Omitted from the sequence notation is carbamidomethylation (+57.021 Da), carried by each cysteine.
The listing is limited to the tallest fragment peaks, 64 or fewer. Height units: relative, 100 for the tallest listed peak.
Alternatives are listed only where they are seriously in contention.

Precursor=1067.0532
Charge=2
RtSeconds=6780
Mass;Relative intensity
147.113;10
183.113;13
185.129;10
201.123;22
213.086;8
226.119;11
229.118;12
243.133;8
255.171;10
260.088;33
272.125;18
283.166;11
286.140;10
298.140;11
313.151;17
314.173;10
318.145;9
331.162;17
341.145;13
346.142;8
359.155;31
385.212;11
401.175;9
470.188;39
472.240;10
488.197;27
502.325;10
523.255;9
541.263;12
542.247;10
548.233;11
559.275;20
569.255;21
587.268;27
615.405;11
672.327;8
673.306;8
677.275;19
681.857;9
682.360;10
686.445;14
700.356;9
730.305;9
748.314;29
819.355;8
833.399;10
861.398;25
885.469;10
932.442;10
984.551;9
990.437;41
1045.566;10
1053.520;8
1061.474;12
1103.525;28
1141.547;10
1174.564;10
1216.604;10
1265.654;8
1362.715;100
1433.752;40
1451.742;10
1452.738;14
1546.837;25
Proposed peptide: EVSDGVIAPGYTEEALEILK
Posterior probability: 99%
Alternative assignments: n/a
Chemical formula: C95H153N21O34; Calculated monoisotopic mass: 2132.0889 Da; Mass error: +1.4 ppm; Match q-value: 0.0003; Order taken from the database: E1-V2, S3-G5, G10-Y11, T12-E14, E17-L19
Peak assignments: y1 (147.11) | y4 (502.33) | y5 (615.41) | y6 (686.45) | y9 (1045.57) | y11 (1265.65) | y12 (1362.72) | y12++ (681.86) | y13 (1433.75) | y14 (1546.84) | b2 (229.12) | b5 (488.20) | b6 (587.27) | b7 (700.36) | b3-H2O (298.14) | b5-H2O (470.19) | b6-H2O (569.26) | a2 (201.12) | a6 (559.28) | internal APG (226.12) | internal SDG (260.09) | internal DGV (272.13) | internal EAL (314.17) | internal PGY (318.15) | internal VSDG (359.16) | internal PGYTE (548.23) | internal PGYTEE (677.28) | y12++ isotope (682.36)

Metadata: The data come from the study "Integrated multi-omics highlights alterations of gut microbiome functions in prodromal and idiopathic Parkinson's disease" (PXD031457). Conditions of this sample: organism: human gut metagenome; material: feces. The digest was prepared with trypsin. The mass spectrometer used for acquisition was Q Exactive HF.